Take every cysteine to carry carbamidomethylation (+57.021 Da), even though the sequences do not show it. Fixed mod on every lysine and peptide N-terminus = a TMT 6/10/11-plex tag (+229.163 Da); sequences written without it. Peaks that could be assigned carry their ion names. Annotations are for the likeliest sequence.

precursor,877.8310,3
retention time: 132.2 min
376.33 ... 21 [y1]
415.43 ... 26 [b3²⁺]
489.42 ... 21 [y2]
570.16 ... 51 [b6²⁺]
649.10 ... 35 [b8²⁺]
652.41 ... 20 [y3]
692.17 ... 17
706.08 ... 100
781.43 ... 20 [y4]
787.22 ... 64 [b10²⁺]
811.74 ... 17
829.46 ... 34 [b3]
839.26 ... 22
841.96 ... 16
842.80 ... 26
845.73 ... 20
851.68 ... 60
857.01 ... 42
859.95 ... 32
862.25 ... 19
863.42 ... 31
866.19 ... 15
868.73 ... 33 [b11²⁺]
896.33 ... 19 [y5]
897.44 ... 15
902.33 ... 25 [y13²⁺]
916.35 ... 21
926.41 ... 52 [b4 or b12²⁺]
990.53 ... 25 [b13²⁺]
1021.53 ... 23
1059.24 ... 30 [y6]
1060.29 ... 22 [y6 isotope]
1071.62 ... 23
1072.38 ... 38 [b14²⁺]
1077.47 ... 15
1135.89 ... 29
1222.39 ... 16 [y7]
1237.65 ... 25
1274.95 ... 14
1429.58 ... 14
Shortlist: {"KIEPPDTGLYYDEYLK": "90%"}
Mods: only the fixed ones | Elemental formula: C115[13C]12H194N21[15N]3O35 | Intensity explained: 48% | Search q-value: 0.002 | Organism: Homo sapiens | Neutral mass: 2630.471 Da | Cleavage: one end was not made by the enzyme | Residues the ladder does not order: K1-E3, P4-D6, T7-G8

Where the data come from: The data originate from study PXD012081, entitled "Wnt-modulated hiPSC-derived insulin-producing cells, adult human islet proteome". This sample is of Homo sapiens origin. Conditions of this sample: run type: fraction series; material: hiPSC-derived pancreatic endocrine cells and adult pancreatic islets (mixed in TMT pool); extract: basic pH reversed-phase peptide fraction. Peptides were generated by digestion with trypsin. MS/MS on Orbitrap Fusion, fragmentation by CID. Fragment masses are of low resolution, good to about 0.5 m/z.